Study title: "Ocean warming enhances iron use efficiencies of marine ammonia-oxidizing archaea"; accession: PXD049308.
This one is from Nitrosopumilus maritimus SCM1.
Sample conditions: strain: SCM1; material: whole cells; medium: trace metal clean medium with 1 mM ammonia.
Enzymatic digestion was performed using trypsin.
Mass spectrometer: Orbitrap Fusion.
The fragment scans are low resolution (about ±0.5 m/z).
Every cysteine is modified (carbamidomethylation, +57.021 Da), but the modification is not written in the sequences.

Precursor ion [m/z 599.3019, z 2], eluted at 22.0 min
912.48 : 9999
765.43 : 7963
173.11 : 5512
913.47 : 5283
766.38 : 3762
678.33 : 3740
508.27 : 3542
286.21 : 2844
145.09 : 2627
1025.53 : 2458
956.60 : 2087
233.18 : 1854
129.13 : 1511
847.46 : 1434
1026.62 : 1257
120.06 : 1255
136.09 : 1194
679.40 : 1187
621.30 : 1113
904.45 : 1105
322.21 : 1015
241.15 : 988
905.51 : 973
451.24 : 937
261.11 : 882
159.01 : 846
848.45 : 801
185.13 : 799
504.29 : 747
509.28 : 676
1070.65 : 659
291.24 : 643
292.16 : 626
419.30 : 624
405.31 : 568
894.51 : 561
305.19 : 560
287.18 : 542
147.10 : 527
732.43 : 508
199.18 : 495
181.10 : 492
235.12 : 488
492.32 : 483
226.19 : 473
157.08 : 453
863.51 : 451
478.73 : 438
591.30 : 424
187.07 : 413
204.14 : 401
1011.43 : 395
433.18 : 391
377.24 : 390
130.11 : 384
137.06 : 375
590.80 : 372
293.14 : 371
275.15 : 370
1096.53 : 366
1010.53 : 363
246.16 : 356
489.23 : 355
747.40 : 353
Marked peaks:
| m/z | ion |
|---|---|
| 147.10 | y1 +K |
| 204.14 | y2 +G |
| 291.24 | y3 +S |
| 451.24 | y4 +C |
| 508.27 | y5 +G |
| 621.30 | y6 +I |
| 678.33 | y7 +G |
| 765.43 | y8 +S |
| 912.48 | y9 +F |
| 1025.53 | y10 +I |
| 1096.53 | y11 +A |
| 173.11 | b2 +TA |
| 286.21 | b3 +I |
| 129.13 | y1-H2O |
| 187.07 | y2-NH3 |
| 894.51 | y9-H2O |
| 145.09 | a2 |
| 405.31 | a4 |
| 492.32 | a5 |
| 120.06 | Imm-F |
| 509.28 | y5 isotope |
| 679.40 | y7 isotope |
| 766.38 | y8 isotope |
| 913.47 | y9 isotope |
| 1026.62 | y10 isotope |
Best match: TAIFSGIGCSGK [99%]
PTMs: only the fixed ones | Monoisotopic mass: 1196.5860 Da | Precursor error: +2.7 ppm | Bonds covered: 11 of 11 | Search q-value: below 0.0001 | Observed mass: 1196.589 Da | Order taken from the database: none